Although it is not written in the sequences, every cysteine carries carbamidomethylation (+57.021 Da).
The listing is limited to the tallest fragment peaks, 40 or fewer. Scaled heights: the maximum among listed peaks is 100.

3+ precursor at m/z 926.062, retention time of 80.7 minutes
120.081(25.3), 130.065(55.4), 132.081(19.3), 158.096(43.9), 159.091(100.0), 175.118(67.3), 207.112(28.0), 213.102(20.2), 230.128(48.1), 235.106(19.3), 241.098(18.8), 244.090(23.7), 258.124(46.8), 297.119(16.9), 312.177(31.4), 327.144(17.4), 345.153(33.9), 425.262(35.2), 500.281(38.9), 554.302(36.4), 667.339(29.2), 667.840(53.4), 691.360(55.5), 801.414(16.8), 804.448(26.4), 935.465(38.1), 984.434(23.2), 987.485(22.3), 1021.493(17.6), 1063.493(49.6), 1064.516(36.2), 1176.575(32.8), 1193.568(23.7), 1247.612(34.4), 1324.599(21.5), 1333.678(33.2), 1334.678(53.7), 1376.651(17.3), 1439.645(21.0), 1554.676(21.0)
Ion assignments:
175.118,y1+
312.177,y2+
425.262,y3+
554.302,y4+
691.360,y5+
804.448,y6+
1064.516,y8+
1193.568,y9+
1324.599,y10+
1439.645,y11+
1554.676,y12+
984.434,y16++
258.124,b2+
345.153,b3+
327.144,b3-H2O+
230.128,a2+
207.112,internal-SF-CO
235.106,internal-SF
244.090,internal-QD
120.081,imm F
159.091,imm W
Proposed sequence: WASFMDAGVEQDDMEEMLHELHR [firm]
PTMs: none; Backbone bonds with an ion: 14 of 22; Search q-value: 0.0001; From protein: Protein misato homolog 1 (Msto1, Q2YDW2); Species: Mus musculus; Order taken from the database: W1-A2, F4-A7, G8-Q11, E16-M17

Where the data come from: organism=Mus musculus. Recorded for this sample: material: male germ cells; fraction: fraction 2. The proteins had been digested by trypsin. These are HCD spectra acquired on Q Exactive HF.